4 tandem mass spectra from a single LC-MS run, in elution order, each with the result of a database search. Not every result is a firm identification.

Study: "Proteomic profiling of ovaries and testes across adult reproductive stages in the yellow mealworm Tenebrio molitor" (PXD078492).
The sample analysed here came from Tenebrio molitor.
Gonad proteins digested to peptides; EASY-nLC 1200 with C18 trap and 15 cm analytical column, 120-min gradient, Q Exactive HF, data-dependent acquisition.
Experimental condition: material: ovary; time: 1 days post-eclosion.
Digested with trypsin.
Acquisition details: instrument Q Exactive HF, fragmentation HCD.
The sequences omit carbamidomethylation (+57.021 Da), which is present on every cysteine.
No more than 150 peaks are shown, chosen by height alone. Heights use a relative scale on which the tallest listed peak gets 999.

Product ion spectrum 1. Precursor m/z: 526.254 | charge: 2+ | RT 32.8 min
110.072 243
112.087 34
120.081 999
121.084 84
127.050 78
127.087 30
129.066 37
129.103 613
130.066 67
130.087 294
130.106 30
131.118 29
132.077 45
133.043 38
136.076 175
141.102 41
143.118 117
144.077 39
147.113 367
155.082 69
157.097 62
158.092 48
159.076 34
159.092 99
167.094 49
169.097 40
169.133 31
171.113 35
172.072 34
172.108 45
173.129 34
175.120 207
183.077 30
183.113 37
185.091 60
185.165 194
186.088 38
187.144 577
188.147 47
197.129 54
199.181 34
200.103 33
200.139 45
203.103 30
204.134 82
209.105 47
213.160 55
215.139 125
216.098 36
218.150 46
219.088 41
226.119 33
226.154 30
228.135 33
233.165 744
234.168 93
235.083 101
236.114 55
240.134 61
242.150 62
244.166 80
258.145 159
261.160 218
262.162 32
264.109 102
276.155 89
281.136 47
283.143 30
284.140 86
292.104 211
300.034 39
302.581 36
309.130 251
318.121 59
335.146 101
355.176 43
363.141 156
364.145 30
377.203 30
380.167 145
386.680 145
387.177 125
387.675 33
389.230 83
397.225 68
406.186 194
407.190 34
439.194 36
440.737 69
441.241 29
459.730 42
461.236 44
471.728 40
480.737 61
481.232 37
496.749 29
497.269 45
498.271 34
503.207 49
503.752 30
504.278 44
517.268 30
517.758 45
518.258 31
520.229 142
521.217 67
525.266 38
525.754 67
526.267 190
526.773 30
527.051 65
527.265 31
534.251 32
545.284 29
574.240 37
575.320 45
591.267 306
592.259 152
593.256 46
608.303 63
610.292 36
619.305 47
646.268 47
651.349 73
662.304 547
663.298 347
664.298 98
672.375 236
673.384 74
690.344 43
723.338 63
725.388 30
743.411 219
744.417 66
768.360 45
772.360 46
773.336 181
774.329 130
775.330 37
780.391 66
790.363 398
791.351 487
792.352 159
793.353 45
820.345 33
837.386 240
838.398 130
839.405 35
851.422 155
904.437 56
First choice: FLQ[Deamidated]AANACR (near certain)
Labelled peaks:
112.087	imm R-NH3
120.081	imm F
121.084	imm F isotope
133.043	imm C(cam)
158.092	y1-NH3
175.120	y1
233.165	a2
234.168	a2 isotope
261.160	b2
262.162	b2 isotope
318.121	y2-NH3
335.146	y2
406.186	y3
407.190	y3 isotope
461.236	b4
503.207	y4-NH3
520.229	y4
574.240	y5-NH3
591.267	y5
662.304	y6
774.329	y7-NH3
775.330	y7-NH3 isotope
791.351	y7
792.352	y7 isotope
793.353	y7 2nd isotope
904.437	y8

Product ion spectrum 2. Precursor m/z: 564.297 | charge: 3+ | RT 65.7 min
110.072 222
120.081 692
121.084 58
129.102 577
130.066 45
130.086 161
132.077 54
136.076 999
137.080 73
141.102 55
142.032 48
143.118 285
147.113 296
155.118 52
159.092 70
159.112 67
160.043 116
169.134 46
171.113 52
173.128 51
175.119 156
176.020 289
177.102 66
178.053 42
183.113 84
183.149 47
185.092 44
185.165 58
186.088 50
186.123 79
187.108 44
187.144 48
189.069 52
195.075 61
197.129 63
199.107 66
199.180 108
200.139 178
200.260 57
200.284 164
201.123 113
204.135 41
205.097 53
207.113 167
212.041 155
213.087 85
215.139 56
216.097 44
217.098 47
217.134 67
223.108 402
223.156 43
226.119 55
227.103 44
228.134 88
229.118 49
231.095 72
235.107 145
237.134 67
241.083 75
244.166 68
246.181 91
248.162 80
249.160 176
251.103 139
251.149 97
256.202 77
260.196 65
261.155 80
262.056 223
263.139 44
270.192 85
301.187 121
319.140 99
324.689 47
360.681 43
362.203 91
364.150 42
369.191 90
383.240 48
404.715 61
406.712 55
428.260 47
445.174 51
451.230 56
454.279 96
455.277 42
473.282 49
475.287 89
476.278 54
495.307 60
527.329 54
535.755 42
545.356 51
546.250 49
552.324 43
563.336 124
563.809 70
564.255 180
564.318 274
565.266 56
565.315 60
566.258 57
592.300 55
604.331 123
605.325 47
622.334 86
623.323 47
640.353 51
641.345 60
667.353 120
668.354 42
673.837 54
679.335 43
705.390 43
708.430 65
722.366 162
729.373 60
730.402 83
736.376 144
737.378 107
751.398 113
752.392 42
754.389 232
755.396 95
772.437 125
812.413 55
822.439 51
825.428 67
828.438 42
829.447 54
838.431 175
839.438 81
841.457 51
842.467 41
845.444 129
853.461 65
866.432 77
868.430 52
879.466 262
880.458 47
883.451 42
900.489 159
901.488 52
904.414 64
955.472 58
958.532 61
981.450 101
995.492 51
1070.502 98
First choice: RLPQGDSVSFELTNK (likely)
Labelled peaks:
120.081	imm F
121.084	imm F isotope
129.102	y1-H2O
130.086	y1-NH3
147.113	y1
175.119	b3-H2O^2+
261.155	y2
270.192	b2
362.203	y3
364.150	internal SFE
475.287	y4
495.307	b4
552.324	b5
604.331	y5
667.353	b6
668.354	b6 isotope
736.376	b7-H2O
737.378	b7-H2O isotope
751.398	y6
754.389	b7
755.396	b7 isotope
838.431	y7
839.438	y7 isotope
853.461	b8

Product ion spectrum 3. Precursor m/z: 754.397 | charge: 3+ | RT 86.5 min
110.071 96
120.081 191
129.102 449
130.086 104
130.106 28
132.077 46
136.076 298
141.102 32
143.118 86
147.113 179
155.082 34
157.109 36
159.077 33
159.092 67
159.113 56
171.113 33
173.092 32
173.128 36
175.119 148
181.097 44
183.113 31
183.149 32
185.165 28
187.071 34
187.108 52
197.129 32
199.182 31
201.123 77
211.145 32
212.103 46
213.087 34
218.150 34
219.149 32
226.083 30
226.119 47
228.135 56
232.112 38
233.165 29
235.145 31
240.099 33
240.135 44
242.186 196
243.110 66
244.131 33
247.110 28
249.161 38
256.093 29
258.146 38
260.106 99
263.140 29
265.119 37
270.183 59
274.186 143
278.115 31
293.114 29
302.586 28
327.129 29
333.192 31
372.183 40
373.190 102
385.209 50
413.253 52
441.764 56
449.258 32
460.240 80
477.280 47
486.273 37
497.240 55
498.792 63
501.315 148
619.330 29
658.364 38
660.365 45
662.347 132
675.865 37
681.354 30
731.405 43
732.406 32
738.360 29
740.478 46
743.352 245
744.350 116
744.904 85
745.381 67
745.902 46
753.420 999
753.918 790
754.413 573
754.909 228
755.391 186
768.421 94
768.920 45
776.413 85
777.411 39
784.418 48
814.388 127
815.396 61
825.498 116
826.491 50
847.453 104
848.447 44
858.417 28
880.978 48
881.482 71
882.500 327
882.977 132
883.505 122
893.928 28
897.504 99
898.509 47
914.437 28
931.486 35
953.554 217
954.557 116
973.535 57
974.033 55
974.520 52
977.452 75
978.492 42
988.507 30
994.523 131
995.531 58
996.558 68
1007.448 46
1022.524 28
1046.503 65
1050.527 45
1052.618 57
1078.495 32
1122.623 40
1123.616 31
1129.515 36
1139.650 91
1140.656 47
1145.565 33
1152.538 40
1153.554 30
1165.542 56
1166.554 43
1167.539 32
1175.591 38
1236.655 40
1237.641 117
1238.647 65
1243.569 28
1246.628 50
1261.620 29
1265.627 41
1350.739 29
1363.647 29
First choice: ETVKAPGTLVVSTYAPCPDVR at M+1 (near certain)
Labelled peaks:
136.076	imm Y
157.109	y1-H2O
175.119	y1
213.087	b2-H2O
274.186	y2
372.183	y6^2+
449.258	b9^2+
486.273	y4
498.792	b10^2+
743.352	y6
744.350	y6 isotope
784.418	b8
814.388	y7
815.396	y7 isotope
897.504	b9
898.509	b9 isotope
977.452	y8
996.558	b10
1078.495	y9
1165.542	y10
1166.554	y10 isotope
1363.647	y12

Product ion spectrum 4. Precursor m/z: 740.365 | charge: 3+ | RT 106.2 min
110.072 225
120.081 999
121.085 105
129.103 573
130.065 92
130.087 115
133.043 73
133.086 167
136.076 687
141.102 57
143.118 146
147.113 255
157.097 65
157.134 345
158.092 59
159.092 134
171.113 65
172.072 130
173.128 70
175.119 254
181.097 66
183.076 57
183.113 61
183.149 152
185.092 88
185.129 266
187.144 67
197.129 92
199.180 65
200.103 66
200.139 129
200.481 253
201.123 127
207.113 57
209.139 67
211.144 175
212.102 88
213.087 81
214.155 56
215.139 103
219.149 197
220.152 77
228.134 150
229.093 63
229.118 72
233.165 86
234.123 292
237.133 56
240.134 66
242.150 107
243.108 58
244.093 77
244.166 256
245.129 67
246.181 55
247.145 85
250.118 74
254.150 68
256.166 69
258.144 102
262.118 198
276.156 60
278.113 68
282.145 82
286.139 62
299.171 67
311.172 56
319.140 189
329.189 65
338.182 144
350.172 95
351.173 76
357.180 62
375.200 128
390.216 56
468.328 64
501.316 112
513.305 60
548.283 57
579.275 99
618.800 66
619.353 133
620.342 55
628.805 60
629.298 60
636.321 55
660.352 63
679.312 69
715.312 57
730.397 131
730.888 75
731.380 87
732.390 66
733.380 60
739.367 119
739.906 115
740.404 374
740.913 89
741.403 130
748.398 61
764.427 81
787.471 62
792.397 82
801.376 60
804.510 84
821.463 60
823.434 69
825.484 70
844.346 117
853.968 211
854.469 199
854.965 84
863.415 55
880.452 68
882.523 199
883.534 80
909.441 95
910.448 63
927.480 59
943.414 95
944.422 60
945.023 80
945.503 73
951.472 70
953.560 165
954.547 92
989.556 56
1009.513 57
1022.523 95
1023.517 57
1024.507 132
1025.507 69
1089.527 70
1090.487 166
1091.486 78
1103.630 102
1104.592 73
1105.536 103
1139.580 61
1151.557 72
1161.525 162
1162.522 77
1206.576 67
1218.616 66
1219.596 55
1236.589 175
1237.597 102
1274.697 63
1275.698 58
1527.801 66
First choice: ALADGIVNNNPDGSFNPFVEK at M+1 (very likely)
Labelled peaks:
120.081	imm F
121.085	imm F isotope
129.103	y1-H2O
130.087	y1-NH3
147.113	y1
157.134	a2
185.129	b2
244.093	internal ADG
256.166	b3
258.144	y2-H2O
276.156	y2
286.139	internal DGI
357.180	internal LADG
618.800	y11^2+
880.452	y7
1024.507	y9
1025.507	y9 isotope
1236.589	y11
1237.597	y11 isotope